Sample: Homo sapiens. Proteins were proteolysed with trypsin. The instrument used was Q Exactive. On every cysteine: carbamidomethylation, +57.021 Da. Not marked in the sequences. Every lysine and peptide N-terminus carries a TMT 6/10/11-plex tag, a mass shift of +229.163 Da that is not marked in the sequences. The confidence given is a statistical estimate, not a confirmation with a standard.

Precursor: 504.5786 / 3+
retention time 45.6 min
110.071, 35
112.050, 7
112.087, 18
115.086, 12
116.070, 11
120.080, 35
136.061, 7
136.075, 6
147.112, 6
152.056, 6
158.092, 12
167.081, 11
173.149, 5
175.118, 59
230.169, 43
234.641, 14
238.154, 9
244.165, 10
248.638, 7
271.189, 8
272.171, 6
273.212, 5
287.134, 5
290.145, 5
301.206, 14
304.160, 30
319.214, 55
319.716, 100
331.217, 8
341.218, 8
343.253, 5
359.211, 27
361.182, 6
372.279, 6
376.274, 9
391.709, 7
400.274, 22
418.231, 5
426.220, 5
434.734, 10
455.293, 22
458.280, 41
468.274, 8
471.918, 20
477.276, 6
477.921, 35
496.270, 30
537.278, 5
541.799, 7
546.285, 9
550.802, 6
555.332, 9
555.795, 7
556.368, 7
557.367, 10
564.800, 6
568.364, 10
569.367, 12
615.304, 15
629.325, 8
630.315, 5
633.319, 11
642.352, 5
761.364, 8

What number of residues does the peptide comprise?
It has 9 residues.

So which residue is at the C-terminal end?
R (arginine).

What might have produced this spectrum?
EHFRS(+79.97)LEER (prob. 99%)

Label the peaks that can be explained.
110.07: imm. H
112.09: imm. R-NH3
120.08: imm. F
158.09: y1-NH3+
175.12: y1+
230.17: tag ion
248.64: b2++
287.13: y2-NH3+
304.16: y2+
331.22: a1+
359.21: b1+
391.71: b4-NH3++
434.73: b5-H3PO4++
468.27: a2+
471.92: parent-H3PO4+++
496.27: b2+
546.29: y4+
555.80: b7-H3PO4++
615.30: y5-H3PO4+

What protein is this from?
Pleckstrin homology-like domain family B member 2 (PHLDB2, Q86SQ0), residues 877 to 885.

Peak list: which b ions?
b1 and b2.

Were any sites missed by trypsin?
1; cleavage was missed after R4.

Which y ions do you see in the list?
y1, y2 and y4.